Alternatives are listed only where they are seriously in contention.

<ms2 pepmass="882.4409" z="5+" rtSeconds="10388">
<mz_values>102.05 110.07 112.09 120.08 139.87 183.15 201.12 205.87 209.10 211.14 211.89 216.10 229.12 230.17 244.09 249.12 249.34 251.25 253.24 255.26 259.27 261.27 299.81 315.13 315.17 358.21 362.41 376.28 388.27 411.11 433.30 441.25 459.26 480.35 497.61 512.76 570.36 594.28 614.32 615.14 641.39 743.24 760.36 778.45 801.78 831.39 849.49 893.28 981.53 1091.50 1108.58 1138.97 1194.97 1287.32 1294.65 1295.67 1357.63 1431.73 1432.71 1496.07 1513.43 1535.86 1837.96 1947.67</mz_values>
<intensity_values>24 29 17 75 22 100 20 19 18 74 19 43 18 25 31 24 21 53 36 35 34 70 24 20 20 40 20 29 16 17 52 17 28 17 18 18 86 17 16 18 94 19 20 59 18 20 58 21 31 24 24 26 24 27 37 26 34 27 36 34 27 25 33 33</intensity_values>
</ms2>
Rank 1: TNVEGIYAAGDIVEFPLFTAGDQQVNVQHWQMAHAHGK[TMT6plex]
ID confidence: high, 90%
Also possible: nothing close
PTMs: a TMT 6/10/11-plex tag on K38; Precursor mass error: -0.4 ppm; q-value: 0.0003; From protein: Rieske domain-containing protein (MGAL_10B086507, A0A8B6CDT6); Protein positions: 797-834; Neutral mass: 4407.168 Da
Assignments: 102.05 E immonium | 110.07 H immonium | 120.08 F immonium | 216.10 b2+ | 230.17 tag ion | 244.09 int. AGD | 315.13 int. AAGD | 315.17 b3+ | 358.21 int. FPL | 376.28 y1+ | 433.30 y2+ | 441.25 int. QVNV | 459.26 int. PLFT | 570.36 y3+ | 614.32 b6+ | 641.39 y4+ | 760.36 b7-NH3+ | 778.45 y5+ | 831.39 b8-NH3+ | 849.49 y6+ | 1091.50 b11+ | 1108.58 y8+ | 1294.65 y9+ | 1431.73 y10+ | 1432.71 b14+

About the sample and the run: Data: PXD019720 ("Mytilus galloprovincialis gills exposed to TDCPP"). Species of origin: Mytilus galloprovincialis. Sample conditions: run type: fraction series; material: gills; mixed conditions: control, solvent control (acetone) and TDCPP 10 µg/L at 7 and 28 days; extract: high pH reversed-phase peptide fraction; fraction: fraction 5. Protein digestion was performed with trypsin. The instrument in this experiment was LTQ Orbitrap Elite.